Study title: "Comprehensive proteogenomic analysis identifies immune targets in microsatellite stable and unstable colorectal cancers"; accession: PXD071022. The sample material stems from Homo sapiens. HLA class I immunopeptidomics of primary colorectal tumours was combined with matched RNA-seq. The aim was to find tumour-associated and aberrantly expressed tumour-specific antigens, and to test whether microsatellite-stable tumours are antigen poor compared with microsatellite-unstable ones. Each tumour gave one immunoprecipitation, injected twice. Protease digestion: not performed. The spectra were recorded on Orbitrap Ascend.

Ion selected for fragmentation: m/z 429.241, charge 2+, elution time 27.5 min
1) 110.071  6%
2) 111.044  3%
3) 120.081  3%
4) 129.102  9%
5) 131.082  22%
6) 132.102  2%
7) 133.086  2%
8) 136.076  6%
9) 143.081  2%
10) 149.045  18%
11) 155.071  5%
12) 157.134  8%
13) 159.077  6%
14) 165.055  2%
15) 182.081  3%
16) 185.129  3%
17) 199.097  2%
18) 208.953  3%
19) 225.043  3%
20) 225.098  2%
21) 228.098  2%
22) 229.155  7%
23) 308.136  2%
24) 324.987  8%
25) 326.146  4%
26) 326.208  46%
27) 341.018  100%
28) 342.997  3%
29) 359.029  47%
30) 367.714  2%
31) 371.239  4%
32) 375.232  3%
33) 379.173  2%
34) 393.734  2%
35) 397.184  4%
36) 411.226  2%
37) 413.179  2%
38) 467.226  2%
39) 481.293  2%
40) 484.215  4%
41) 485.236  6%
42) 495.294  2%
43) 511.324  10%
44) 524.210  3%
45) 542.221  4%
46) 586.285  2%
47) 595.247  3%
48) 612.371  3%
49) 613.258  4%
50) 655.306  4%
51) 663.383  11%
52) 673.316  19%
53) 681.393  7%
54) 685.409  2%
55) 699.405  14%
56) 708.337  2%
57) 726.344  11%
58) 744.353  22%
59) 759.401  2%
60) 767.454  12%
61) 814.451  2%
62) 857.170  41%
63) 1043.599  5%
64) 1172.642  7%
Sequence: SASTGKPPL
P(correct): 99%
Mods: none
Elemental formula: C37H64N10O13
Explained intensity: 22%
Cleavages seen: 6 of 8
Observed mass: 856.467 Da
Residues whose order the peaks leave open: S1-A2, G5-K6
Fragment assignments: y3+ = 326.208, a2+ = 131.082, y7+ = 699.405, y5+ = 511.324, y7-H2O+ = 681.393, y2+ = 229.155, b2+ = 159.077, y6+ = 612.371, b3-H2O+ = 228.098, y1+ = 132.102
Likely interfering peptide: IASTHSEL [z=2] - b2+ = 185.129, y4+ = 485.236, y5+ = 586.285, y6+ = 673.316, b7+ = 726.344, y7+ = 744.353